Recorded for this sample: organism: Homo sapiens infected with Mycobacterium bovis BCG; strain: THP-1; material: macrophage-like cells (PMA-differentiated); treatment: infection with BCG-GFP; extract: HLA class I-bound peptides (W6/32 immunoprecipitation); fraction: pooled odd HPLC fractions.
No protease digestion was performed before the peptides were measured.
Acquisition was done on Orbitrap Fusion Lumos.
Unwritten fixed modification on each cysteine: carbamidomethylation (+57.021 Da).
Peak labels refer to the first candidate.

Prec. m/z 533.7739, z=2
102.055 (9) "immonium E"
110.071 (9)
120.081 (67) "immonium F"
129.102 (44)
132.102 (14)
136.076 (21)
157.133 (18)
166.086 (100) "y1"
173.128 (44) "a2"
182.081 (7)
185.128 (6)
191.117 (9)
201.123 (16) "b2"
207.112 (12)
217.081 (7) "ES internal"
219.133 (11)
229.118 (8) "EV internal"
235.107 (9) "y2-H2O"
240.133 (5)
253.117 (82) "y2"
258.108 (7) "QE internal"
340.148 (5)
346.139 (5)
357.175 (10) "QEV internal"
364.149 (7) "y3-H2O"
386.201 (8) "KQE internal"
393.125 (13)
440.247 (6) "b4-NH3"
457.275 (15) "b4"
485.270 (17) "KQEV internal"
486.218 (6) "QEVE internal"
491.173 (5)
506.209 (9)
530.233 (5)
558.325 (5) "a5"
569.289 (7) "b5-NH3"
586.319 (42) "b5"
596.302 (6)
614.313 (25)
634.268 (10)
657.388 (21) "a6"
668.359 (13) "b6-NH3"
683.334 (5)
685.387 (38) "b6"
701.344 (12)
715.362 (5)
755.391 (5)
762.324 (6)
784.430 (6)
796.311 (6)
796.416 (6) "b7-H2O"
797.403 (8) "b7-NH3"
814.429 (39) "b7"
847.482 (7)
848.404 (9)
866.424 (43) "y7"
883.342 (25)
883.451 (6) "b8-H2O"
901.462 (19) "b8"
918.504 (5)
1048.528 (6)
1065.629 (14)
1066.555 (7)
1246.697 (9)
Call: SLKQEVESF
Conf.: 0.99
Lower-ranked matches: n/a
Calculated mass: 1065.5342 Da
Backbone bonds with an ion: 6 of 8
From protein: Zinc finger BED domain-containing protein 5 (ZBED5, Q49AG3)
Location: 44-52
Residues the ladder does not order: S1-L2, K3-Q4